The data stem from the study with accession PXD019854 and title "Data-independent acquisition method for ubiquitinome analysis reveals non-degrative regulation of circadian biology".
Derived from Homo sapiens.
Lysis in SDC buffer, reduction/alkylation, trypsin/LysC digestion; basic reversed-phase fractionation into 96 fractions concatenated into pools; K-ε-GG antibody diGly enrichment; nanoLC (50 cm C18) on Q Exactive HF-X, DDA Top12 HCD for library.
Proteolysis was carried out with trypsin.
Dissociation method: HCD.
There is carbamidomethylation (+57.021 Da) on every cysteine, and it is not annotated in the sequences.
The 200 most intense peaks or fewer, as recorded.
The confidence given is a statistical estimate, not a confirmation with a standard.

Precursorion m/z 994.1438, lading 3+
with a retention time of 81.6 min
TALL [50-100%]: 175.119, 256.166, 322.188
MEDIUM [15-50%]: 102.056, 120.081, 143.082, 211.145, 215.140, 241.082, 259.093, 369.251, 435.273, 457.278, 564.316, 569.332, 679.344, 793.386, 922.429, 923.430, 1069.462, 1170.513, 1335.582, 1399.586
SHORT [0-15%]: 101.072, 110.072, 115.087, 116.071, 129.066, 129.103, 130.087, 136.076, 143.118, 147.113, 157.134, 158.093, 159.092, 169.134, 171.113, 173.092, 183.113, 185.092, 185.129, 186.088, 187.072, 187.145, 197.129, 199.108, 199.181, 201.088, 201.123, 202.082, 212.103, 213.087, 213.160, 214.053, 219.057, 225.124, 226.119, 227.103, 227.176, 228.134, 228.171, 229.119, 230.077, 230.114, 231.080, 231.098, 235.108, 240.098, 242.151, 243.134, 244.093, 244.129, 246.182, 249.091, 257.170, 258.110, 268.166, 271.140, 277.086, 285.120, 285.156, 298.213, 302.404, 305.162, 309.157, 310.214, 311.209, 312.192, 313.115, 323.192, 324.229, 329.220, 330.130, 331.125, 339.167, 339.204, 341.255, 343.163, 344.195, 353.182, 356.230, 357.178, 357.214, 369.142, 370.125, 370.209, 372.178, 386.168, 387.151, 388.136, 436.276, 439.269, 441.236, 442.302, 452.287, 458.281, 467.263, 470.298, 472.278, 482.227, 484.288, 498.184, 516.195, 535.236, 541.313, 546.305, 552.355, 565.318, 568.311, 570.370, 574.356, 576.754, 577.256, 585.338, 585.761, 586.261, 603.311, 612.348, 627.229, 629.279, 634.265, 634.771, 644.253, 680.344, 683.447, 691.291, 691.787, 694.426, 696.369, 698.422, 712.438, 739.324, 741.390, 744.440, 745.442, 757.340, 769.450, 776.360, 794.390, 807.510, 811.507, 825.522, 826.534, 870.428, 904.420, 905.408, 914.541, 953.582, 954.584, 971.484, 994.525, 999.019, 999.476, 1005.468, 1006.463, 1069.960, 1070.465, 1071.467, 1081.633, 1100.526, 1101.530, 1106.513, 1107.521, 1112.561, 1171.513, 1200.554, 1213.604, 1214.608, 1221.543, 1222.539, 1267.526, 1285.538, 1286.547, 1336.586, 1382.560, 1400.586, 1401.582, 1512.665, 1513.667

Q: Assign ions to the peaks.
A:
m/z 175.12: y(1)
m/z 322.19: y(2)
m/z 435.27: y(3)
m/z 564.32: y(4)
m/z 679.34: y(5)
m/z 793.39: y(6)
m/z 922.43: y(7)
m/z 1069.46: y(8)
m/z 535.24: y(8)^2
m/z 1170.51: y(9)
m/z 585.76: y(9)^2
m/z 1285.54: y(10)
m/z 1399.59: y(11)
m/z 1512.67: y(12)
m/z 143.08: b(2)
m/z 256.17: b(3)
m/z 369.25: b(4)
m/z 470.30: b(5)
m/z 712.44: b(6)
m/z 825.52: b(7)
m/z 953.58: b(8)
m/z 1081.63: b(10)
m/z 158.09: y(1)-NH3
m/z 305.16: y(2)-NH3
m/z 546.31: y(4)-H2O
m/z 776.36: y(6)-NH3
m/z 904.42: y(7)-H2O
m/z 905.41: y(7)-NH3
m/z 1005.47: y(8)-CH4SO
m/z 1106.51: y(9)-CH4SO
m/z 576.75: y(9)-H2O^2
m/z 1221.54: y(10)-CH4SO
m/z 1267.53: y(10)-H2O
m/z 634.27: y(10)-H2O^2
m/z 1335.58: y(11)-CH4SO
m/z 1382.56: y(11)-NH3
m/z 691.29: y(11)-H2O^2
m/z 691.79: y(11)-NH3^2
m/z 452.29: b(5)-H2O
m/z 694.43: b(6)-H2O
m/z 807.51: b(7)-H2O
m/z 1200.55: b(21)-NH3^2
m/z 115.09: a(2)
m/z 228.17: a(3)
m/z 341.26: a(4)
m/z 442.30: a(5)
m/z 129.07: int. GA
m/z 157.13: int. AI-CO
m/z 173.09: int. AE-CO
m/z 185.13: int. AI
m/z 186.09: int. QG
m/z 187.15: int. LT-CO
m/z 197.13: int. LT-H2O
m/z 199.18: int. IL-CO
m/z 201.09: int. AE
m/z 202.08: int. ND-CO
m/z 215.14: int. LT
m/z 225.12: int. EI-H2O
m/z 227.18: int. IL
m/z 228.13: int. IN
m/z 230.08: int. ND
m/z 231.08: int. TM(+15.99)-H2O
m/z 231.10: int. EE-CO
m/z 240.10: int. GAE-H2O
m/z 241.08: int. EE-H2O
m/z 242.15: int. LQ
m/z 243.13: int. EI
m/z 244.09: int. EN
m/z 249.09: int. TM(+15.99)
m/z 258.11: int. GAE
m/z 259.09: int. EE
m/z 277.09: int. M(+15.99)E
m/z 298.21: int. AIL
m/z 313.12: int. NDT-H2O
m/z 330.13: int. AEE
m/z 331.13: int. NDT
m/z 339.17: int. EIN-H2O
m/z 343.16: int. IND
m/z 344.20: int. TK(+114.04)
m/z 356.23: int. K(+114.04)L
m/z 357.18: int. EIN
m/z 370.13: int. EEE-H2O
m/z 370.21: int. LQGA
m/z 372.18: int. EEI
m/z 386.17: int. QGAE
m/z 387.15: int. GAEE
m/z 388.14: int. EEE
m/z 439.27: int. LTK(+114.04)-H2O
m/z 457.28: int. LTK(+114.04)
m/z 484.29: int. K(+114.04)LQ
m/z 541.31: int. K(+114.04)LQG
m/z 585.34: int. TK(+114.04)LQ
m/z 101.07: imm. Q
m/z 102.06: imm. E
m/z 120.08: imm. F
m/z 257.17: b(3) 13C
m/z 323.19: y(2) 13C
m/z 436.28: y(3) 13C
m/z 458.28: int. LTK(+114.04) 13C
m/z 565.32: y(4) 13C
m/z 577.26: y(9)-H2O^2 13C
m/z 586.26: y(9)^2 13C
m/z 634.77: y(10)-H2O^2 13C
m/z 680.34: y(5) 13C
m/z 794.39: y(6) 13C
m/z 923.43: y(7) 13C
m/z 954.58: b(8) 13C
m/z 1006.46: y(8)-CH4SO 13C
m/z 1070.47: y(8) 13C
m/z 1071.47: y(8) 13C2
m/z 1107.52: y(9)-CH4SO 13C
m/z 1171.51: y(9) 13C
m/z 1222.54: y(10)-CH4SO 13C
m/z 1286.55: y(10) 13C
m/z 1336.59: y(11)-CH4SO 13C
m/z 1400.59: y(11) 13C
m/z 1401.58: y(11) 13C2
m/z 1513.67: y(12) 13C

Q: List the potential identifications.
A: AAILTK(+114.04)LQGAEEEINDTM(+15.99)ENDELFR
Probability: 0.99

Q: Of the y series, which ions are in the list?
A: y1, y2, y3, y4, y5, y6, y7, y8, y9, y10, y11 and y12.

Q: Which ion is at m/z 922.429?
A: You are looking at y(7) at m/z 922.429, which corresponds to the last 7 residues (ENDELFR), charge 1+.

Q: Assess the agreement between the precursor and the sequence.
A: Using the theoretical m/z of 994.1450, one obtains an error of -1.2 ppm.

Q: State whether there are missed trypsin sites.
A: None.